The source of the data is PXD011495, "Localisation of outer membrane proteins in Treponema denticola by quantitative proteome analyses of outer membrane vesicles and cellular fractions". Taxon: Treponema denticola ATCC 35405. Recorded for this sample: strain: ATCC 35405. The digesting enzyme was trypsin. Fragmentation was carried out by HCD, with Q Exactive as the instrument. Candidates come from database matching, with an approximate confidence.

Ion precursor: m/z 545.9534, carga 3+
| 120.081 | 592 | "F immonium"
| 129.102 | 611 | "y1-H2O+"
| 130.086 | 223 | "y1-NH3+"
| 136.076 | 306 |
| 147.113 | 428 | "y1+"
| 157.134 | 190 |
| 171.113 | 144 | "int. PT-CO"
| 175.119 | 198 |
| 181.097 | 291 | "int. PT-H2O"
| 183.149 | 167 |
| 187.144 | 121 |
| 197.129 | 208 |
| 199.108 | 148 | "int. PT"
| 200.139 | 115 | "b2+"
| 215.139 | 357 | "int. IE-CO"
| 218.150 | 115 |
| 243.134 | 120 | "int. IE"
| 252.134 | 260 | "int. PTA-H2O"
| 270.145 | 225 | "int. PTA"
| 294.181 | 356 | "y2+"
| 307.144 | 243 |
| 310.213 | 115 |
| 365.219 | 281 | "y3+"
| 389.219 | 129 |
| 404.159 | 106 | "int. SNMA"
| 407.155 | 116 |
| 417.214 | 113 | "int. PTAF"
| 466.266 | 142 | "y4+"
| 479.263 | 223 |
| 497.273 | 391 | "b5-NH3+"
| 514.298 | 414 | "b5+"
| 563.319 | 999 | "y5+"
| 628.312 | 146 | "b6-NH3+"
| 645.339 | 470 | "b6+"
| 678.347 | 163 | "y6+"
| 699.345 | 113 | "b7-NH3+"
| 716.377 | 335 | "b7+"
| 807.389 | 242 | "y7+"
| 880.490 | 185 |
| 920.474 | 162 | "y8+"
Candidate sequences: {"KALSNMAIEDPTAFK": "near certain"}
Mods: none; Monoisotopic mass: 1634.8338 Da; Cleavages seen: 11 of 14; Protein: Large ribosomal subunit protein bL20 (rplT, Q73KR3); Precursor neutral mass: 1634.838 Da